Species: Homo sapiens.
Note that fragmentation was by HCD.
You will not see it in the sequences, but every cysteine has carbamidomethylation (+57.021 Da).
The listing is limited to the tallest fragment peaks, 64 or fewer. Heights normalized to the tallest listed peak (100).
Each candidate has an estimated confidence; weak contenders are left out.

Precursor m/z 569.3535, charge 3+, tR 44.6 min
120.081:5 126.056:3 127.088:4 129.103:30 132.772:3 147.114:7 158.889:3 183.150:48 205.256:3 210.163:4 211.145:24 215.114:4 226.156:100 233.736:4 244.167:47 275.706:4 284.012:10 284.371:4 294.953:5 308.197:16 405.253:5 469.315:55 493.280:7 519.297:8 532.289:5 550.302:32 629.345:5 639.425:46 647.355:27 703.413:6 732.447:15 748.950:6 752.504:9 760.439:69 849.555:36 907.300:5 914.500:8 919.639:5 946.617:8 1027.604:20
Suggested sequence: LPPPIGGAGPPLGLPKPK, 98%
PTMs: none
Calculated mass: 1705.0291 Da
Mass error: +5.6 ppm
Taxon: Homo sapiens
Observed mass: 1705.039 Da
Peak assignments: 147.114 = y1 | 244.167 = y2 | 469.315 = y4 | 639.425 = y6 | 752.504 = y7 | 849.555 = y8 | 946.617 = y9 | 211.145 = b2 | 308.197 = b3 | 405.253 = b4 | 703.413 = b8 | 760.439 = b9 | 129.103 = y1-H2O | 226.156 = y2-H2O | 183.150 = a2 | 732.447 = a9 | 493.280 = internal PPIGGA | 519.297 = internal PPPIGG